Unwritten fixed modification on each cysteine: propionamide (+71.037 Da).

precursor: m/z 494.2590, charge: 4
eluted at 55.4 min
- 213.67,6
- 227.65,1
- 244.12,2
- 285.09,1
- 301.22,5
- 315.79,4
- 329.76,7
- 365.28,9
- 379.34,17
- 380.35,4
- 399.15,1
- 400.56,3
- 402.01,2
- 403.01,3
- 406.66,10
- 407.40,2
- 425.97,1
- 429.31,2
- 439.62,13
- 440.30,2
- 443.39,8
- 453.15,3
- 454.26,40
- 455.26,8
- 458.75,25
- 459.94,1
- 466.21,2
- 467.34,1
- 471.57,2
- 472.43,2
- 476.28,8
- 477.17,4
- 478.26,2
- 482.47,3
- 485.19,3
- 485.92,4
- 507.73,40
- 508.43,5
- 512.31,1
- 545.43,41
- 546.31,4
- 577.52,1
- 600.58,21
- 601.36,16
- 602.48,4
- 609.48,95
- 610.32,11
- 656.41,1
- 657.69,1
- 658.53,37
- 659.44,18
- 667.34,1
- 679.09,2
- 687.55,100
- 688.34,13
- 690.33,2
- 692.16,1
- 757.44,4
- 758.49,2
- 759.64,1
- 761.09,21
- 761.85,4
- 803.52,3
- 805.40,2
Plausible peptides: {"KDPIFGVQFHPESIMTK": "99%"}
Monoisotopic mass: 1973.0081 Da; Error: -0.6 ppm; Matched intensity: 78%
Fragment assignments: 301.22 b5++, 329.76 b6++, 379.34 y3, 380.35 y3 13C, 406.66 y10+++, 439.62 y11+++, 443.39 b8++, 454.26 b4, 455.26 b4 13C, 458.75 y12+++, 507.73 y13+++ or b9-H2O++, 545.43 y9++, 600.58 y10-H2O++, 609.48 y10++, 658.53 b6, 659.44 b6 13C, 687.55 y12++, 757.44 b7, 758.49 b7 13C, 761.09 y13++

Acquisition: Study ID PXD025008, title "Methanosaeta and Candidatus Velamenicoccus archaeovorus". Recorded for this sample: run type: fraction series; organism: Methanosaeta and Candidatus Velamenicoccus archaeovorus (enrichment culture); material: cells; medium: methanogenic medium with limonene as carbon source; extract: 10 000 S pellet (10kS cells); fraction: gel slice 10. Protease for the digest: trypsin. MS instrument: LTQ Orbitrap Velos | fragmentation: CID. The fragment scans are low resolution (about ±0.5 m/z).